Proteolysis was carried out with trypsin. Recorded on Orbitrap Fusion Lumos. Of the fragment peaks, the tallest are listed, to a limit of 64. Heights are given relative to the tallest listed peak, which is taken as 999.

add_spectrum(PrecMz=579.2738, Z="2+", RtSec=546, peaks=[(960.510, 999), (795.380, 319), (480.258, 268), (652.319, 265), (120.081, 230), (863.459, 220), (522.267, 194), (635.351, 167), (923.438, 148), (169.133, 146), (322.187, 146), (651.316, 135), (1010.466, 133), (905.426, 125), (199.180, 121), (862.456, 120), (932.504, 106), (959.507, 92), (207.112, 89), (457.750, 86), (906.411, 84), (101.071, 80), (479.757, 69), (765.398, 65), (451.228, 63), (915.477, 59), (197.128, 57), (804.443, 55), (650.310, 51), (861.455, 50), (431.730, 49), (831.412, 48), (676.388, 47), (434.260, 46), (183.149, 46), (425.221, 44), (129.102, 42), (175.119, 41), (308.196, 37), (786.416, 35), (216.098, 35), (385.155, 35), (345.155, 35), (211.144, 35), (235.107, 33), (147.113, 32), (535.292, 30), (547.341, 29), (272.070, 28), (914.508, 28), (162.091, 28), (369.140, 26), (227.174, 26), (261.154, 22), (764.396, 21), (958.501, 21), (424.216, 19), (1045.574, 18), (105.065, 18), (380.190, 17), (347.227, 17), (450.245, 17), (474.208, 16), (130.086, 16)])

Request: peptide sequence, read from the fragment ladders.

The neutral mass is 1156.533 Da for the 2+ precursor at m/z 579.2738.

y ions, from the C-terminus, starting at water plus a proton (19.018):
y1 175.119: +156.101 = R
y2 322.187: +147.068 = F
y3 451.228: +129.041 = E
y4 522.267: +71.039 = A
y5 635.351: +113.084 = L/I
y6 795.380: +160.029 = C(+57.02)
y7 923.438: +128.058 = Q
y8 1010.466: +87.028 = S
The last y ion falls 147.07 short of MH+, which corresponds to F

The match is FSQC[+57.0215]LAEFR (calculated mass 1156.534 Da). The mass differences alone cannot distinguish L from I.

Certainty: 99%
Interpreted peaks: 795.380: y6 | 120.081: immonium F | 522.267: y4 | 635.351: y5 | 923.438: y7 | 322.187: y2 | 1010.466: y8 | 905.426: y7-H2O | 207.112: a2 | 906.411: y7-NH3 | 101.071: immonium Q | 451.228: y3 | 175.119: y1 | 345.155: b3-H2O | 235.107: b2